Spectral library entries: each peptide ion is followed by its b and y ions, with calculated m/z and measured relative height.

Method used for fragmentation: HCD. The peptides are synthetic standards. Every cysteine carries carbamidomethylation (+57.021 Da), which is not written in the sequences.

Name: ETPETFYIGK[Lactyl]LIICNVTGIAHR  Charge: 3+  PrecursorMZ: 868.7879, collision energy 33
175.119 38 y1
231.098 15 b2
312.178 18 y2
327.688 6 y6²⁺
328.150 45 b3
383.215 48 y3
434.243 4 y8²⁺
553.320 51 y5
654.368 100 y6
683.885 33 y12²⁺
753.437 27 y7
867.480 47 y8
1623.900 7 y14

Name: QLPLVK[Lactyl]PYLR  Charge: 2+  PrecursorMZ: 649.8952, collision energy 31
175.119 14 y1
242.150 16 b2
288.203 2 y2
339.203 4 b3
374.721 1 y5²⁺
376.239 1 b6²⁺
424.255 5 y6²⁺
424.766 1 b7²⁺
451.266 1 y3
480.797 3 y7²⁺
506.297 1 b8²⁺
529.324 43 y8²⁺
548.319 43 y4
551.355 1 b5
585.866 1 y9²⁺
748.435 29 y5
751.471 1 b6
847.504 37 y6
848.524 13 b7
960.588 15 y7
1057.641 100 y8
1170.724 1 y9

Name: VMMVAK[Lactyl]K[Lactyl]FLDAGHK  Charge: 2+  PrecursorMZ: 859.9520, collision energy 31
147.113 11 y1
231.116 100 b2
284.172 11 y2
341.193 14 y3
362.157 57 b3
412.230 32 y4
461.225 12 b4
527.257 26 y5
532.262 9 b5
540.285 1 b8²⁺
594.325 7 y9²⁺
629.843 6 y10²⁺
640.341 22 y6
679.377 3 y11²⁺
732.378 9 b6
744.898 8 y12²⁺
786.899 1 b13²⁺
787.410 43 y7
810.418 7 y13²⁺
932.494 3 b7
987.526 40 y8
1079.563 2 b8
1187.642 30 y9
1192.647 1 b9
1258.679 52 y10
1357.747 15 y11
1488.788 5 y12
1619.828 1 y13

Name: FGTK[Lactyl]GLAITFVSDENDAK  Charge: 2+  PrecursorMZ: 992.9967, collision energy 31
147.113 13 y1
205.097 17 b2
218.150 27 y2
306.145 17 b3
333.177 11 y3
447.220 27 y4
481.271 3 b9²⁺
506.261 14 b4
563.282 11 b5
576.262 42 y5
604.340 5 b11²⁺
676.366 15 b6
691.289 25 y6
705.369 1 b13²⁺
711.859 1 y13²⁺
740.370 1 y14²⁺
747.404 19 b7
778.321 71 y7
840.428 4 y15²⁺
860.488 6 b8
877.390 36 y8
919.463 1 y17²⁺
961.535 2 b9
1024.458 42 y9
1108.604 1 b10
1125.506 100 y10
1207.672 1 b11
1238.590 56 y11
1309.627 72 y12
1422.711 12 y13
1479.733 29 y14
1679.849 1 y15
1767.844 1 b16

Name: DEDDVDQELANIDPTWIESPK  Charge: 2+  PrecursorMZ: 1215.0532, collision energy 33
147.113 3 y1
244.166 30 y2
245.077 40 b2
331.198 27 y3
360.104 14 b3
460.240 21 y4
475.131 45 b4
573.324 27 y5
574.199 13 b5
689.226 6 b6
759.404 14 y6
817.285 5 b7
946.327 12 b8
957.504 100 y8
1072.531 37 y9
1185.615 16 y10
1299.658 25 y11
1370.695 30 y12
1483.779 15 y13

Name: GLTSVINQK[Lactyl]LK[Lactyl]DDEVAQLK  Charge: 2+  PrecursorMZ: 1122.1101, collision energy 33
147.113 23 y1
171.113 60 b2
260.197 43 y2
272.160 25 b3
388.255 36 y3
458.261 53 b5
459.293 100 y4
558.361 36 y5
687.404 42 y6
802.430 35 y7
917.457 53 y8
1117.573 99 y9
1230.658 99 y10
1430.774 69 y11
1558.832 27 y12
1672.875 56 y13
1785.959 31 y14

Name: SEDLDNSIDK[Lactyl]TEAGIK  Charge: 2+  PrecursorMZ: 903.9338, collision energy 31
147.113 30 y1
217.082 42 b2
260.197 6 y2
317.218 36 y3
332.109 100 b3
388.255 27 y4
445.193 12 b4
517.298 21 y5
618.346 12 y6
674.263 10 b6
761.295 6 b7
818.462 17 y7
860.418 22 y15²⁺
874.379 2 b8
933.489 50 y8
1046.573 26 y9
1133.605 24 y10
1189.522 1 b10
1247.648 28 y11
1362.675 14 y12
1475.759 4 y13
1590.786 3 y14
1660.755 1 b15

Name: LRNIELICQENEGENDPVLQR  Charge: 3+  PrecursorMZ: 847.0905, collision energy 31
175.119 24 y1
303.178 25 y2
306.695 8 y5²⁺
313.685 1 b5²⁺
370.227 7 b6²⁺
384.235 3 b3
416.262 26 y3
426.769 3 b7²⁺
485.751 2 y8²⁺
497.319 7 b4
506.784 3 b8²⁺
515.330 4 y4
570.813 4 b9²⁺
578.783 1 y10²⁺
612.383 100 y5
626.362 32 b5
635.335 5 b10²⁺
635.805 3 y11²⁺
700.326 2 y12²⁺
727.410 17 y6
739.446 46 b6
756.877 3 b12²⁺
764.355 1 y13²⁺
841.453 28 y7
852.530 87 b7
970.495 9 y8
1012.561 11 b8
1027.517 38 y9
1135.540 1 y19²⁺
1140.619 22 b9
1156.559 8 y10
1269.662 11 b10
1270.602 22 y11
1383.705 4 b11
1399.645 5 y12
1527.703 4 y13
1569.769 1 b13
1687.734 2 y14
1927.881 1 b16

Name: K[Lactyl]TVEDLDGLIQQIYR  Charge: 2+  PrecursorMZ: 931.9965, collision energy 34
175.119 100 y1
302.171 64 b2
338.182 47 y2
401.239 27 b3
451.266 30 y3
579.325 30 y4
990.573 52 y8
1105.600 56 y9
1333.711 58 y11

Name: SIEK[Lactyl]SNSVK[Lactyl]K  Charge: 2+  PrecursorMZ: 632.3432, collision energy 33
147.113 21 y1
201.123 45 b2
330.166 25 b3
347.229 63 y2
366.182 1 b6²⁺
367.706 1 y6²⁺
446.297 13 y3
467.764 6 y7²⁺
530.282 6 b4
532.285 4 y8²⁺
533.329 20 y4
588.827 1 y9²⁺
617.314 2 b5
647.372 25 y5
731.357 1 b6
734.404 100 y6
818.389 1 b7
917.457 2 b8
934.520 52 y7
1063.563 90 y8
1117.573 1 b9
1176.647 1 y9

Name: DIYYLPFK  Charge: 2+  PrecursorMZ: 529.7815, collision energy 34
147.113 18 y1
229.118 18 b2
294.181 12 y2
391.234 100 y3
392.182 4 b3
504.318 23 y4
667.381 14 y5
830.445 31 y6

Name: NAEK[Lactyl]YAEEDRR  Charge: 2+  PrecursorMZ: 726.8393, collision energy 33
175.119 54 y1
186.087 36 b2
315.130 25 b3
331.220 100 y2
388.188 4 y6²⁺
446.247 11 y3
469.720 7 y7²⁺
515.246 31 b4
569.778 40 y8²⁺
575.290 9 y4
634.299 18 y9²⁺
639.784 2 b10²⁺
669.818 12 y10²⁺
678.309 10 b5
704.332 5 y5
749.346 7 b6
775.369 9 y6
878.389 15 b7
938.433 12 y7
1007.432 2 b8
1138.549 6 y8
1267.591 2 y9
1278.560 11 b10

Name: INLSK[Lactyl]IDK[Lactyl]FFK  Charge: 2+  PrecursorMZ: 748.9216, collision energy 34
147.113 21 y1
228.134 100 b2
294.181 18 y2
341.218 9 b3
441.250 16 y3
641.366 22 y4
756.393 33 y5
869.477 39 y6
1069.593 28 y7
1156.625 50 y8
1269.709 21 y9
1383.752 8 y10

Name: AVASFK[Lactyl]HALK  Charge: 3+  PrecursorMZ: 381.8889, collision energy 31
147.113 54 y1
171.113 49 b2
242.150 3 b3
260.197 16 y2
329.182 2 b4
331.234 13 y3
334.708 6 y5²⁺
408.242 42 y6²⁺
451.758 49 y7²⁺
468.293 29 y4
476.250 2 b5
487.277 100 y8²⁺
499.277 4 b9²⁺
536.811 6 y9²⁺
668.409 30 y5
813.425 1 b7
815.477 21 y6
902.509 12 y7
973.547 2 y8